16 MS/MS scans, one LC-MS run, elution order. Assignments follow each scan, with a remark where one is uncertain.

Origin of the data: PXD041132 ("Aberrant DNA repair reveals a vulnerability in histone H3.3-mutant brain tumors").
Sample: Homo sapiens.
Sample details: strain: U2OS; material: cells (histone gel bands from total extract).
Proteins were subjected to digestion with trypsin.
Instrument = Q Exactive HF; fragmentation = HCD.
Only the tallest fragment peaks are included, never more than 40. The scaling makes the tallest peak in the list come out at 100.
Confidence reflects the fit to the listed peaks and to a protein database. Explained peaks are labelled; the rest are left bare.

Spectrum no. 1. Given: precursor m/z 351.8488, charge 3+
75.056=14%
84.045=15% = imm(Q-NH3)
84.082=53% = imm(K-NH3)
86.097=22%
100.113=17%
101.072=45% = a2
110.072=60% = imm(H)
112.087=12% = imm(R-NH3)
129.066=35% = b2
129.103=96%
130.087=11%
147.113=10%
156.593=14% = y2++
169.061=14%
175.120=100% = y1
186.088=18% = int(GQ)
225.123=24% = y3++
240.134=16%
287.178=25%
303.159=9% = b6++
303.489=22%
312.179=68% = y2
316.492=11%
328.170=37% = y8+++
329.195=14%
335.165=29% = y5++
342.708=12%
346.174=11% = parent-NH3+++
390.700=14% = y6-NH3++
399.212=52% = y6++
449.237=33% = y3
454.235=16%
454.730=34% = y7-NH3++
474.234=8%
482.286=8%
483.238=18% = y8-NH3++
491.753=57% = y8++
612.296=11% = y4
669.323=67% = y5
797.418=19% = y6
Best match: AGQKGYHHR
Match confidence: 0.99

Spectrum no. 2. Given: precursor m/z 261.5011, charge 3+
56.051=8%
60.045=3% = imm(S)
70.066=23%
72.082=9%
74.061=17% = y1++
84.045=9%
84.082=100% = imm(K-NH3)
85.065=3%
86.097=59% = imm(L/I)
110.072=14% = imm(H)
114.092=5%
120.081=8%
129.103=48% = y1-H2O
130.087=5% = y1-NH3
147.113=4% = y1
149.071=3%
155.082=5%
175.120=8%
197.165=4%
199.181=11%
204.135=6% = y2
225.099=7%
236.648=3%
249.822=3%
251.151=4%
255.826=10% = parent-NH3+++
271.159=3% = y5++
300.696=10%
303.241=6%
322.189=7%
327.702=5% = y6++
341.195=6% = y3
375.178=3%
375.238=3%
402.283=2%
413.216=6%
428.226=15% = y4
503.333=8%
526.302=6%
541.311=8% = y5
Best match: KLLSHGK
Match confidence: 0.99
Species: Homo sapiens

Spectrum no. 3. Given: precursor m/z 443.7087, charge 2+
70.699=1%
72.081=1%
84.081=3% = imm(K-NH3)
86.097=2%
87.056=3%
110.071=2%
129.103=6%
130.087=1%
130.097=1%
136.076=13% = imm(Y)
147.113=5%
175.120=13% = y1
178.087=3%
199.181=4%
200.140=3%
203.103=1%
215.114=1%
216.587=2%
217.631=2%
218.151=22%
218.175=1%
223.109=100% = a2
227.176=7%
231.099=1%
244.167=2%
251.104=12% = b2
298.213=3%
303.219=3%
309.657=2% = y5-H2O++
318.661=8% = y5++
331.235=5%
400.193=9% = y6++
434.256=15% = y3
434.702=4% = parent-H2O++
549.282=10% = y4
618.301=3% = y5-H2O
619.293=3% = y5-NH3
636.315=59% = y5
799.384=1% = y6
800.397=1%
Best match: SYSDMKR
Match confidence: 0.99

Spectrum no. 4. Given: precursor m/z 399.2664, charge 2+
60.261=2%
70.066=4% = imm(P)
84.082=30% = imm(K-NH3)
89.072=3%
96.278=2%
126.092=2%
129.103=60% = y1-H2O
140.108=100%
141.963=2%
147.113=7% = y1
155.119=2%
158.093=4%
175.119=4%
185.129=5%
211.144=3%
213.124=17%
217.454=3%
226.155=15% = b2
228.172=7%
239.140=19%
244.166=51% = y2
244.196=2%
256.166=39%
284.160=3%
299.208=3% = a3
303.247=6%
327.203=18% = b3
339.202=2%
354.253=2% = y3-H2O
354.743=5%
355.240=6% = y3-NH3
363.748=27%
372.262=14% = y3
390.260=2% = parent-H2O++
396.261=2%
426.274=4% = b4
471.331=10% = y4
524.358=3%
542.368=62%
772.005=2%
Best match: PKTVKPK
Match confidence: 0.75

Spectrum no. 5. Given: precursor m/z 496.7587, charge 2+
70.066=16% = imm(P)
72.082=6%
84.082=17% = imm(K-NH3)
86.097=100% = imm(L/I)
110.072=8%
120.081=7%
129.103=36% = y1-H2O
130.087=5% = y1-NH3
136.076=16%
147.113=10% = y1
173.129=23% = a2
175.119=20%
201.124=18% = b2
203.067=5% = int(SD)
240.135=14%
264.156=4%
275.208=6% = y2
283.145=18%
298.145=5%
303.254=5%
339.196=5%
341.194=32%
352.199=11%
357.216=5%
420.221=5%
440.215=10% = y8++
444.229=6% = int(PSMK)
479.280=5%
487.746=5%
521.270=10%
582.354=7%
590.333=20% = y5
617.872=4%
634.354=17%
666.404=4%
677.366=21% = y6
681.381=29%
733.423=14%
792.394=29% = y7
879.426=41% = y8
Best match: LSDSPSMKK
Match confidence: 0.99
Species: Homo sapiens

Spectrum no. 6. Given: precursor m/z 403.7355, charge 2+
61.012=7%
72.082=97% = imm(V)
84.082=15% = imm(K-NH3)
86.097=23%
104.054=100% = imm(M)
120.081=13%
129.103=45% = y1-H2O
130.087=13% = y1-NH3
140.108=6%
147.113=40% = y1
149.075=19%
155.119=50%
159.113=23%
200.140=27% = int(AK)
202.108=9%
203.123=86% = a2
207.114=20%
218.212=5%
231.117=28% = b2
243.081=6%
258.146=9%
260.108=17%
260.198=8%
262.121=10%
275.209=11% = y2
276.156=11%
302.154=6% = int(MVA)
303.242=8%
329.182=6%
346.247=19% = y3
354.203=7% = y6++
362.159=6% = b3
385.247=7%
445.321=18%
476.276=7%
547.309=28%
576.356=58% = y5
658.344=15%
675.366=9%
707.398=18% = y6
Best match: VMMVAKK
Match confidence: 0.99
Species: Homo sapiens

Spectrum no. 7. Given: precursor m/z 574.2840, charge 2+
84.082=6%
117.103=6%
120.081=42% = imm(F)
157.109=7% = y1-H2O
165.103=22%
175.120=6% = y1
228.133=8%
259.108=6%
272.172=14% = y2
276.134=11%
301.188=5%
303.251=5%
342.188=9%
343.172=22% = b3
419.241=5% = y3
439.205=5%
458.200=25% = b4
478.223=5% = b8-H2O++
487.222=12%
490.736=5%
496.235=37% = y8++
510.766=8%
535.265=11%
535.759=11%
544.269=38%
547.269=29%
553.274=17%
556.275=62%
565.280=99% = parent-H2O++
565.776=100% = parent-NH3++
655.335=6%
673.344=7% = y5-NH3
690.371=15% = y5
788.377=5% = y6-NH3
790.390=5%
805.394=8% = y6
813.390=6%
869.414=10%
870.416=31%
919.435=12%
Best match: RADDDRFPR
Match confidence: 0.99
Species: Homo sapiens

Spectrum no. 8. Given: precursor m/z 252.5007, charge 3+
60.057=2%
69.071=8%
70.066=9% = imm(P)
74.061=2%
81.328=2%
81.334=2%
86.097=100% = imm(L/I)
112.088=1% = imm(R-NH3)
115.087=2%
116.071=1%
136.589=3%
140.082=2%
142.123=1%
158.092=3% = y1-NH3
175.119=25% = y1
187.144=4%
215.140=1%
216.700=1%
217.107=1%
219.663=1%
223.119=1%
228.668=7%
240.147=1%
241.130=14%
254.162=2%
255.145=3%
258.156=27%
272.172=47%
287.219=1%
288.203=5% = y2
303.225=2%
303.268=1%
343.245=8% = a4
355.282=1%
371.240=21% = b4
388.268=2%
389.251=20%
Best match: KKGGPLR
Match confidence: 0.80

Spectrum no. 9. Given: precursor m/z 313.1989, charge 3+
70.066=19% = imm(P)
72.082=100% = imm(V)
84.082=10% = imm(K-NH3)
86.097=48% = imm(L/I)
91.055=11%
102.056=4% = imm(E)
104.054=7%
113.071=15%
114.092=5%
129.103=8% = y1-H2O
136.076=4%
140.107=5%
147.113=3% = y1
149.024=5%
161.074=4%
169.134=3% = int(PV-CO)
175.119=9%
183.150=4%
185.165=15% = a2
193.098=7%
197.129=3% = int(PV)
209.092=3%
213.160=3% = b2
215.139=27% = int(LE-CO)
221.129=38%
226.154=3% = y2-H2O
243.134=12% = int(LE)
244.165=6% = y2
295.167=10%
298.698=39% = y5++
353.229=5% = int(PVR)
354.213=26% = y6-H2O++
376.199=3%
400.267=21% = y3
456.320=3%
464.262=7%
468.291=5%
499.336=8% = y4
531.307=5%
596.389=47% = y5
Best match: VLEPVRPK
Match confidence: 0.99
Species: Homo sapiens

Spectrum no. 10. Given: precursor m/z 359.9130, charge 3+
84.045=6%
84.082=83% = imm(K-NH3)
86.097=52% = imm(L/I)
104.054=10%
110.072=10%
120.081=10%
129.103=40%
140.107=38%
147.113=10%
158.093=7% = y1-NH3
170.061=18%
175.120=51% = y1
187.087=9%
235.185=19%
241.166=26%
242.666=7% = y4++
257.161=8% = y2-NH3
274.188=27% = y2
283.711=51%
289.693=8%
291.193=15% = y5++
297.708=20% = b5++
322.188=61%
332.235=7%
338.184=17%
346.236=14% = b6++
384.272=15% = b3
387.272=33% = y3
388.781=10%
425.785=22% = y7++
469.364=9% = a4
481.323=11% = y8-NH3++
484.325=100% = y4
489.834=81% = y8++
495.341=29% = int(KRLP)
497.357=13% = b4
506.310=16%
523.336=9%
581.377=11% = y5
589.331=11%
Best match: VKRLPPIVR
Match confidence: 0.99
Species: Homo sapiens

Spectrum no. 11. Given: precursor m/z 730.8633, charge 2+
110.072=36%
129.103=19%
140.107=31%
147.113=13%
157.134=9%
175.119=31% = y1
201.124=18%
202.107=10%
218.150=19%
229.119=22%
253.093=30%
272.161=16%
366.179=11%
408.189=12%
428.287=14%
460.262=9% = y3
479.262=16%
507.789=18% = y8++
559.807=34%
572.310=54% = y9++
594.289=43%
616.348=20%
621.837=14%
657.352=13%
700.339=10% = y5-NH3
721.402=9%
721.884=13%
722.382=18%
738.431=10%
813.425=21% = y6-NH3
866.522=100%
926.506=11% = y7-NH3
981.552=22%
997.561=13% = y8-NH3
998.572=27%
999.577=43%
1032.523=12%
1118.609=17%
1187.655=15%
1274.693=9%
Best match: MADEAILQERER
Match confidence: 0.90
Species: Homo sapiens

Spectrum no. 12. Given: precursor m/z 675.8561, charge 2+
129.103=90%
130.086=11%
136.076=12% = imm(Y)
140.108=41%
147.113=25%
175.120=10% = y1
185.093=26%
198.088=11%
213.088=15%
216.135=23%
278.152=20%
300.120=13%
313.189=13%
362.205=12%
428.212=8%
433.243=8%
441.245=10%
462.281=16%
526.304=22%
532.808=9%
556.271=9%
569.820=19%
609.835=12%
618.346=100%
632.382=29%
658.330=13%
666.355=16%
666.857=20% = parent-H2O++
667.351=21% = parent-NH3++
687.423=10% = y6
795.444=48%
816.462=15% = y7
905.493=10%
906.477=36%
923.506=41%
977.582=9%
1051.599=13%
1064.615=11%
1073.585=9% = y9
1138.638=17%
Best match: YNEKELQALSR
Match confidence: 0.90
Species: Homo sapiens

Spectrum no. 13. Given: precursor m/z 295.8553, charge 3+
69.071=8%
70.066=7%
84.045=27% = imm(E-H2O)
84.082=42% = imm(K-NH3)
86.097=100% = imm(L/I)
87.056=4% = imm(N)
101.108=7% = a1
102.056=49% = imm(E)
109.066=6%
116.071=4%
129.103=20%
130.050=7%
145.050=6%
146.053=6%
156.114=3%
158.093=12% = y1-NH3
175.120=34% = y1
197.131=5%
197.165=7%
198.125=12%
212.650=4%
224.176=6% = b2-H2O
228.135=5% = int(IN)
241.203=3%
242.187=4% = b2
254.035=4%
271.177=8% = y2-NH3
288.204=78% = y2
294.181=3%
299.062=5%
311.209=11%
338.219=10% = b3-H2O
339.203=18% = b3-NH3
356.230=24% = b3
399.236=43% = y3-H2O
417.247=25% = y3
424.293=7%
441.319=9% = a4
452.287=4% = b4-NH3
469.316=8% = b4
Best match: KINLELR
Match confidence: 0.95
Species: Homo sapiens

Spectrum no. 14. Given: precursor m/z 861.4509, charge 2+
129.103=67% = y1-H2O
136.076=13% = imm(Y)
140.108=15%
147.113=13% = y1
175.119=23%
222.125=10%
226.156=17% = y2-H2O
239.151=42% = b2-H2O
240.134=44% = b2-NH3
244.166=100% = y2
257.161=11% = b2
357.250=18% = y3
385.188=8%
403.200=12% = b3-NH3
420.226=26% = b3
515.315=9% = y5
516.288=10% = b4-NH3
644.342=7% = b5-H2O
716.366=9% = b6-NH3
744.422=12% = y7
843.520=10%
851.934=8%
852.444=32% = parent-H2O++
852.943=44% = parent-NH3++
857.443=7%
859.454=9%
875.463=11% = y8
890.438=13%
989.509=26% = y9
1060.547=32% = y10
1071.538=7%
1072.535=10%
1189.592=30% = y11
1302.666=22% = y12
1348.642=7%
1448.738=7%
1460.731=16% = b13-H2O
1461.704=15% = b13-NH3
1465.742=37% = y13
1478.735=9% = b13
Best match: QKYLEANMTQSALPK
Match confidence: 0.99
Species: Homo sapiens

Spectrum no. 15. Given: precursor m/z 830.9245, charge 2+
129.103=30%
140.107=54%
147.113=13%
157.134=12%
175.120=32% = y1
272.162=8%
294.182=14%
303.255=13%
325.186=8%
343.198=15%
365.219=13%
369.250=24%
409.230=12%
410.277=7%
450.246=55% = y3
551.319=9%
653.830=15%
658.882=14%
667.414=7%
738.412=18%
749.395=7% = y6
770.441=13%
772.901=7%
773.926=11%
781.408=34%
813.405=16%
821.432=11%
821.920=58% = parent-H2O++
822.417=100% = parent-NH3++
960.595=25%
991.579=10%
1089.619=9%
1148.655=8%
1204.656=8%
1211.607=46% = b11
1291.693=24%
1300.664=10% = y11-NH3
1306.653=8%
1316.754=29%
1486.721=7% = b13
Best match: QSQPSREVLADFQR
Match confidence: 0.60

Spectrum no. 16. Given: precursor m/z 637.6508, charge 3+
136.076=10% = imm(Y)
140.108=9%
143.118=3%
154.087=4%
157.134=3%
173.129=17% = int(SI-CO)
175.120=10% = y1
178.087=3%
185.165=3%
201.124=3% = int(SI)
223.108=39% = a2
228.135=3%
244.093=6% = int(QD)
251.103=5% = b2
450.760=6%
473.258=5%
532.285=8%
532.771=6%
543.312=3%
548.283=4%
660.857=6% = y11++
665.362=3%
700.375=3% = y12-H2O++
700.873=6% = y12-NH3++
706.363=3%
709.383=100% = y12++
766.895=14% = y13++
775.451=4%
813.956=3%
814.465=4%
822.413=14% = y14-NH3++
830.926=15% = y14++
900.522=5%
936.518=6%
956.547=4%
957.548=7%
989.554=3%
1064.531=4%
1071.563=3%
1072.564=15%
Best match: SYQDPSNAQFLESIRR
Match confidence: 0.90
Species: Homo sapiens